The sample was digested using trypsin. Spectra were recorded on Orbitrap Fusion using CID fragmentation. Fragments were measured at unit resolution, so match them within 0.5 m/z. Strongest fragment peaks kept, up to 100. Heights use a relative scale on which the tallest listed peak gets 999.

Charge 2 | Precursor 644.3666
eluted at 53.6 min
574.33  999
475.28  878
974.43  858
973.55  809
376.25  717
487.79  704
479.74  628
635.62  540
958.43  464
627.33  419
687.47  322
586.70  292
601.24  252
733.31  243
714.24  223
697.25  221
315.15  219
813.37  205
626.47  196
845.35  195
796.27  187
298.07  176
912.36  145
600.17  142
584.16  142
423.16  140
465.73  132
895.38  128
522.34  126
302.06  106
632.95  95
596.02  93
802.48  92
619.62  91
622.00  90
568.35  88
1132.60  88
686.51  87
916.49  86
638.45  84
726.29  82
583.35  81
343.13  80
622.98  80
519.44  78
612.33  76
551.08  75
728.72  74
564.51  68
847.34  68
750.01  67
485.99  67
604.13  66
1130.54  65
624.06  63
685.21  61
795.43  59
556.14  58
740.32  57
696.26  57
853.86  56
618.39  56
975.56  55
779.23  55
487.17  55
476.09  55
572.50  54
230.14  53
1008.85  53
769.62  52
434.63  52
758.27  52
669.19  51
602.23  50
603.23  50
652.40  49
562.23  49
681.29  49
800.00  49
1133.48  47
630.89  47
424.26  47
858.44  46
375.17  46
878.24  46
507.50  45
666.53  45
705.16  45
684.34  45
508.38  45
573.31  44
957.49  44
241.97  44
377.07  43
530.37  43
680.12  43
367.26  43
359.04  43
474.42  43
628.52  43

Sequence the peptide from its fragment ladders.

Precursor at m/z 644.3666 and 2+, hence neutral mass 1286.719 Da.

The y series is read from the C-terminus and starts from water plus a proton (19.018):
y1 376.25: +357.23 = K(+229.16)
y2 475.28: +99.03 = V
y3 574.33: +99.05 = V
y4 687.47: +113.14 = L/I
y5 802.48: +115.01 = D
y6 916.49: +114.01 = N
y7 973.55: +57.06 = G
Remaining mass between the last y ion and MH+: 314.18 = perhaps Q + W (order unknown)

b series | from N-terminus | start H+ (1.007):
b2 315.15: +314.14 = perhaps Q + W (order unknown)
b? 601.24: +286.09 = a gap of unknown composition
b? 714.24: +113.00 = L/I
b? 813.37: +99.13 = V
b? 912.36: +98.99 = V
Gap between the last b ion and the whole peptide (MH+, less water): 357.36 = K(+229.16)

Result: {314.14}GNDLVVK[TMT6plex], incomplete where a mass is shown. L = Leu or Ile.

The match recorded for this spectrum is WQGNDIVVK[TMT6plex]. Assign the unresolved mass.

- WQ: calculated 314.138, observed 314.14
Total: 1286.719 Da calculated, 1286.719 Da from the precursor.

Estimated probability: 0.99
Fragment ions: 574.33 is y3, 475.28 is y2, 973.55 is y7, 376.25 is y1, 487.79 is y7++, 635.62 is precursor-H2O++, 687.47 is y4, 601.24 is b5, 714.24 is b6, 697.25 is b6-NH3, 315.15 is b2, 813.37 is b7, 796.27 is b7-NH3, 298.07 is b2-NH3, 912.36 is b8, 584.16 is b5-NH3, 895.38 is b8-NH3, 802.48 is y5, 916.49 is y6, 795.43 is b7-H2O, 696.26 is b6-H2O, 476.09 is y2 isotope, 602.23 is b5 isotope, 377.07 is y1 isotope